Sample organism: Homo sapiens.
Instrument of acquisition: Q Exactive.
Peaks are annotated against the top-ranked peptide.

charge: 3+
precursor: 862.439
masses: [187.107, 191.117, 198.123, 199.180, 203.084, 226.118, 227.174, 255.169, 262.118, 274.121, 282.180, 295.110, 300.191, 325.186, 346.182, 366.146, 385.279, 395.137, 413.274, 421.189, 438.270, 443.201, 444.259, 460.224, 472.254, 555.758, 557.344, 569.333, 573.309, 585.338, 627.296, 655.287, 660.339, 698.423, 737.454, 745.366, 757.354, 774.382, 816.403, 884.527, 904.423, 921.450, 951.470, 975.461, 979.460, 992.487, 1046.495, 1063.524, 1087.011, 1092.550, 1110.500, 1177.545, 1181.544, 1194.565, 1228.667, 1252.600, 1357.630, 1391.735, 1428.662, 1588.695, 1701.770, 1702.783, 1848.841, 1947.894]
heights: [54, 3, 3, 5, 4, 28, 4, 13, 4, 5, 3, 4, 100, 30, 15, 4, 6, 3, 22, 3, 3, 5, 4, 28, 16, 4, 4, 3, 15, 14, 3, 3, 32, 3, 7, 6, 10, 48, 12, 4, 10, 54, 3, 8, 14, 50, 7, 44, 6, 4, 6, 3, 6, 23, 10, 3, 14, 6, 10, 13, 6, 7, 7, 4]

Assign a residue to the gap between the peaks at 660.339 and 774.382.
It works out to 114.043, which fits asparagine (N) (residue mass 114.043).

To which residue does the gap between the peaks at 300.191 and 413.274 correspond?
Observed 113.083, residue mass 113.084, matched to leucine or isoleucine (L/I).

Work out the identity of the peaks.
b2 (187.107), internal-PQ-CO (198.123), internal-IL-CO (199.180), internal-MA (203.084), internal-PQ (226.118), internal-IL (227.174), internal-FN (262.118), internal-LC[+57.0215] (274.121), b3-H2O (282.180), internal-YM (295.110), b3 (300.191), internal-PQV (325.186), y3 (346.182), internal-AYM (366.146), a4 (385.279), internal-C[+57.0215]AY (395.137), b4 (413.274), internal-FLC[+57.0215] (421.189), internal-LPQV (438.270), y4-NH3 (443.201), y4 (460.224), internal-PQVF (472.254), y5 (573.309), internal-PQVFL (585.338), y6 (660.339), b7 (737.454), internal-PQVFLC[+57.0215] (745.366), y7-NH3 (757.354), y7 (774.382), b8 (884.527), y8-NH3 (904.423), y8 (921.450), y9-NH3 (975.461), y9 (992.487), y10-NH3 (1046.495), y10 (1063.524), y19^2 (1087.011), y11-NH3 (1177.545), y11 (1194.565), b11 (1228.667), y12 (1357.630), b12 (1391.735), y13 (1428.662), y14 (1588.695), y15 (1701.770), y15 isotope (1702.783), y16 (1848.841)

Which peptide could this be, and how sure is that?
SVILPQVFLC[+57.0215]AYMAAFNSINGNR 0.99